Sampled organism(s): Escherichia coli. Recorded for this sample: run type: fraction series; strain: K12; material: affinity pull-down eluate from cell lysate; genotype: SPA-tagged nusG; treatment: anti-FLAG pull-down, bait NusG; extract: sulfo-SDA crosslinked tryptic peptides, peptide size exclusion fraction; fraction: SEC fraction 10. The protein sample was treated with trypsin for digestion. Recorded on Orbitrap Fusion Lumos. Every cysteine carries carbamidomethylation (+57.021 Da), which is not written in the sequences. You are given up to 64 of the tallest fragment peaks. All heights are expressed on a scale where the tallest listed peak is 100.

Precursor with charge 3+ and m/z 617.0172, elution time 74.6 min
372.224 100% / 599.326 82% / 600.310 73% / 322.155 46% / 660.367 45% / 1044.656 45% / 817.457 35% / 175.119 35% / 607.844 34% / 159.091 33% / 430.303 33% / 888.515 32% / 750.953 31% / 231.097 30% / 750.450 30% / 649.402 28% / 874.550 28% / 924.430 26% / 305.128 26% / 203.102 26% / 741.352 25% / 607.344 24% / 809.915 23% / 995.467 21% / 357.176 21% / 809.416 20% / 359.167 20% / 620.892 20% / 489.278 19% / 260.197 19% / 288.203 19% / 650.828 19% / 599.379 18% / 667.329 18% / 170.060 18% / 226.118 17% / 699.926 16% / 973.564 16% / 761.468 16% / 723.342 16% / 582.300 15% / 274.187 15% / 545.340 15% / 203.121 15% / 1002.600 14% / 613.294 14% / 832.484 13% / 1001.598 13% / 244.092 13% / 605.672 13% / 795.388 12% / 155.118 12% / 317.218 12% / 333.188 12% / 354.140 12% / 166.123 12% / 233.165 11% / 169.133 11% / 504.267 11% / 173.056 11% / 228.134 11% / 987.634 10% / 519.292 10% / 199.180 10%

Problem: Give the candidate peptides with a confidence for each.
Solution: WYTTGPVGLLTRPFIK
Estimated confidence: 99%

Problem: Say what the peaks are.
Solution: 322.16 = a(2) | 1044.66 = y(9) | 159.09 = W immonium | 750.95 = y(14)²⁺ iso1 | 750.45 = y(14)²⁺ | 649.40 = y(12)²⁺ | 874.55 = y(7) | 620.89 = y(11)²⁺ | 260.20 = y(2) | 699.93 = y(13)²⁺ | 761.47 = y(6) | 987.63 = y(8)

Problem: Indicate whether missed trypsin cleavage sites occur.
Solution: No missed sites.